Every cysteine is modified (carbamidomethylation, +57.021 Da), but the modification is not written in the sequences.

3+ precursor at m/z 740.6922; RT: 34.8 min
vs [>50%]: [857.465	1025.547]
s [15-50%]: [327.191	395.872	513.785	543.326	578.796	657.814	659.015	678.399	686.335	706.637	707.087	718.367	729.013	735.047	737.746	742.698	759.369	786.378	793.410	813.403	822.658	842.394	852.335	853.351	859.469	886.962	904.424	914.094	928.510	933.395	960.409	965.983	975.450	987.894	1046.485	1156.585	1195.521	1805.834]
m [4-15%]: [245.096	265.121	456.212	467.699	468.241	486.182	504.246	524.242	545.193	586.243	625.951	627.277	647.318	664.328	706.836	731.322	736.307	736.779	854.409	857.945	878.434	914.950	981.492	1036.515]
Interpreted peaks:
578.796	y(10)++
647.318	y(5)+
852.335	b(8)+
857.465	y(7)+
933.395	b(9)-H2O+
1025.547	y(9)+
1046.485	b(10)-H2O+
1156.585	y(10)+
1195.521	b(11)+
Shortlist:
1) GYATNETDVLMPAPITYAHR (0.90)
Modified residues: none
Chemical formula: C98H150N26O31S
Calculated mass: 2219.0681 Da
Backbone bonds with an ion: 5 of 19
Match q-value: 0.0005
Protein match: S-adenosylmethionine synthase (metK, P0A819)
Position in protein: 125-144
Precursor neutral mass: 2219.055 Da
Cleavage: one end was not made by the enzyme
Order not fixed by the main ion series: G1-D8, V9-L10, P12-A13, P14-I15, T16-R20

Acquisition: The study's record names Saccharomyces cerevisiae and Escherichia coli str. K-12 substr. W3110. Recorded for this sample: extract: newly synthesised protein eluate (amino acid-blocked streptavidin beads). Enzyme: trypsin. Spectra from Bruker Daltonics timsTOF series.